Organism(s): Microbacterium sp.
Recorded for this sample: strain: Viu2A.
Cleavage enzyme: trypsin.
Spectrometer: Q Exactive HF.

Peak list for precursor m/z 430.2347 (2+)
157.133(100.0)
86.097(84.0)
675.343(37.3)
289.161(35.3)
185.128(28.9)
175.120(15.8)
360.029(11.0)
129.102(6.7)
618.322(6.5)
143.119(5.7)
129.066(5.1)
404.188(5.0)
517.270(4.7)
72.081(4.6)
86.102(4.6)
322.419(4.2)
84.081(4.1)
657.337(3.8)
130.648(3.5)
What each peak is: 157.133 a2 | 86.097 L/I immonium | 675.343 y6 | 289.161 y2 | 185.128 b2 | 175.120 y1 | 618.322 y5 | 404.188 y3 | 517.270 y4 | 657.337 y6-H2O
Proposed peptides:
#1 ALGTIDNR	0.99
Molecular formula: C35H62N12O13 | Cleavages seen: 6 of 7 | Neutral mass: 858.455 Da | Order not fixed by the main ion series: A1-L2